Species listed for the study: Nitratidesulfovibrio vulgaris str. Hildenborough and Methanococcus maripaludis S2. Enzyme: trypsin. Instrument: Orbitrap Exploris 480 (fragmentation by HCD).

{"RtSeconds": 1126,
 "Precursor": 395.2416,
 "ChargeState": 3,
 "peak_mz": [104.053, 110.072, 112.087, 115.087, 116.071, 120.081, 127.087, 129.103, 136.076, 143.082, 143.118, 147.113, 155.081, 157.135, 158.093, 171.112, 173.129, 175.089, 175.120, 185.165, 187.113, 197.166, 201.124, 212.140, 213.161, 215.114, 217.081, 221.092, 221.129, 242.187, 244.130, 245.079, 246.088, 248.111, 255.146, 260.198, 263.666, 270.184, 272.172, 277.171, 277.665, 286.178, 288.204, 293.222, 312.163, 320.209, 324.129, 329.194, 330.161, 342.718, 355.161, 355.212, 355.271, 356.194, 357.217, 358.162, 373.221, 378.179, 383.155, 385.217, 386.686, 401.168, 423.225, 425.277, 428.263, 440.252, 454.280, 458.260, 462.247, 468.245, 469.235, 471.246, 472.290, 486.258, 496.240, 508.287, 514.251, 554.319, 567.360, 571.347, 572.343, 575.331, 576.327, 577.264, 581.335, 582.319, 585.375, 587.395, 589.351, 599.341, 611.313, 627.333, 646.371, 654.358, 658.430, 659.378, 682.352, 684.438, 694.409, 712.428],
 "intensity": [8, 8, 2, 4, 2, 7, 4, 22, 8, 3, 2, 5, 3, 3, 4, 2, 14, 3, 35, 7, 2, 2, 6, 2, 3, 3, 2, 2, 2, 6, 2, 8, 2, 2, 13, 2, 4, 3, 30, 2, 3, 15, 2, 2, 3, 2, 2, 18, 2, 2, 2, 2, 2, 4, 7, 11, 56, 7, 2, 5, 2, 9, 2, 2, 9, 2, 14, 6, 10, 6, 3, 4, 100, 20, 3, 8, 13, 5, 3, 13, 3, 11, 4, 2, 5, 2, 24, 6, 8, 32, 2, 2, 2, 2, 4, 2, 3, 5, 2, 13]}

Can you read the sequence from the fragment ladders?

The precursor, m/z 395.2416 with charge state 3+, has neutral mass 1182.703 Da.

y ions read from the C-terminal end; the starting point is water plus a proton (19.018):
y1 175.120: +156.102 = R
y2 272.172: +97.052 = P
y3 373.221: +101.049 = T
y4 472.290: +99.069 = V
y5 585.375: +113.085 = L/I
The gap from the last y ion to the whole peptide (MH+) is 598.34, which corresponds to a gap, not read here

We read the b series from the N-terminus, starting from a proton (1.007):
b2 242.187: +241.180 = a gap consistent with K + L/I
b3 357.217: +115.030 = D
b4 486.258: +129.041 = E
b5 599.341: +113.083 = L/I
b6 712.428: +113.087 = L/I

These singly charged ions give only part of the sequence: <241.180>DELLVTPR. Mass does not tell L from I, so L stands for either.

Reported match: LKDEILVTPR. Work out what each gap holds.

- LK: calculated 241.179, observed 241.180
The peptide's calculated mass is 1182.697 Da.

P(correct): 95%
Fragment ions: 472.29 y4, 373.22 y3, 175.12 y1, 599.34 b5, 272.17 y2, 585.38 y5, 486.26 b4, 454.28 y4-H2O, 173.13 int(VT-CO), 571.35 a5, 712.43 b6, 255.15 y2-NH3, 358.16 int(DEI), 245.08 int(DE), 185.17 int(LV-CO), 357.22 b3, 468.25 b4-H2O, 242.19 b2, 201.12 int(VT), 458.26 a4, 581.34 b5-H2O, 356.19 y3-NH3, 471.25 int(DEIL), 158.09 y1-NH3, 213.16 int(LV), 567.36 y5-H2O, 469.24 b4-NH3, 187.11 y3^2, 582.32 b5-NH3, 112.09 Imm-R-NH3, 355.21 y3-H2O, 217.08 int(DE-CO), 244.13 int(KD)